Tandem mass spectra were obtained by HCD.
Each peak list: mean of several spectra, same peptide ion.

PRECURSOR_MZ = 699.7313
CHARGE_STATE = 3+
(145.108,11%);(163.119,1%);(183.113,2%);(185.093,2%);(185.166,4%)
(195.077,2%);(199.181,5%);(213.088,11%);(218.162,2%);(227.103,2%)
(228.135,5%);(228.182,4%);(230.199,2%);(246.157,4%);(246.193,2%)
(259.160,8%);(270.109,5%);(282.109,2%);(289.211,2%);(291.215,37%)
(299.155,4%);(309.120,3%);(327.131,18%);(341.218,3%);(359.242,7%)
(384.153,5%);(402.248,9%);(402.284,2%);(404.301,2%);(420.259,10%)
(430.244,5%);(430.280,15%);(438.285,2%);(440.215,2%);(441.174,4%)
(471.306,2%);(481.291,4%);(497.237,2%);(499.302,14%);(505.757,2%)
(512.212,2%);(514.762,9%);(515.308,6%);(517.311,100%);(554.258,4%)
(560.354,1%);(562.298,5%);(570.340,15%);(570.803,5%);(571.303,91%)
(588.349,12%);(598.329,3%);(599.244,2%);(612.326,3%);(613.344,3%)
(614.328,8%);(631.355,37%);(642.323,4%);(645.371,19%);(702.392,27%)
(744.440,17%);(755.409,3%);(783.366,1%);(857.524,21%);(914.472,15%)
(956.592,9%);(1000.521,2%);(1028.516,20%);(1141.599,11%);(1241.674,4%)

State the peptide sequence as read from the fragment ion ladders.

Converting the precursor at m/z 699.7313 (3+) to neutral mass gives 2096.172 Da.

The y series is read from the C-terminus and starts from water plus a proton (19.018):
y1 291.215: +272.197 = K(+144.10)
y2 420.259: +129.044 = E
y4 631.355: +211.096 = a gap that could be N + P
y5 744.440: +113.085 = L/I
y6 857.524: +113.084 = L/I
y7 956.592: +99.068 = V
From the last y ion to the whole peptide (MH+): 1140.59 = a gap (residues unknown)

The b series goes from the N-terminus, and its starting value is a proton (1.007):
b1 246.157: +245.150 = T with the terminal +144.10
b2 359.242: +113.085 = L/I
b3 430.280: +71.038 = A
b4 517.311: +87.031 = S
b5 588.349: +71.038 = A
b6 645.371: +57.022 = G
b7 702.392: +57.021 = G
b9 914.472: +212.080 = a gap that could be D + P
b10 1028.516: +114.044 = N
b11 1141.599: +113.083 = L/I

Partial sequence: [+144.1021]-TLASAGG(212.080 Da)NLVLL(211.096 Da)EK[+144.1021]. L = Leu or Ile.

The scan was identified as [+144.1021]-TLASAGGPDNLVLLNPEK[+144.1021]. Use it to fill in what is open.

212.080 = PD (calculated 212.080)
211.096 = NP (calculated 211.096)
Total: 2096.172 Da calculated, 2096.172 Da from the precursor.

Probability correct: 99%
Explained peaks:
* 291.215 = y1 +K[+144.1021]
* 420.259 = y2 +E
* 259.160 = y3^2 +P
* 631.355 = y4 +N
* 744.440 = y5 +L
* 857.524 = y6 +L
* 956.592 = y7 +V
* 246.157 = b1 +[+144.1021]-T
* 359.242 = b2 +L
* 430.280 = b3 +A
* 517.311 = b4 +S
* 588.349 = b5 +A
* 645.371 = b6 +G
* 702.392 = b7 +G
* 914.472 = b9 +PD
* 1028.516 = b10 +N
* 1141.599 = b11 +L
* 402.248 = y2-H2O
* 613.344 = y4-H2O
* 614.328 = y4-NH3
* 499.302 = b4-H2O
* 570.340 = b5-H2O
* 218.162 = a1
* 402.284 = a3
* 560.354 = a5
* 1000.521 = a10
* 185.093 = int PD-CO
* 213.088 = int PD
* 227.103 = int PE
* 228.135 = int NL
* 270.109 = int GPD
* 327.131 = int PDN
* 341.218 = int LLN
* 384.153 = int GPDN
* 440.215 = int PDNL
* 145.108 = cleaved tag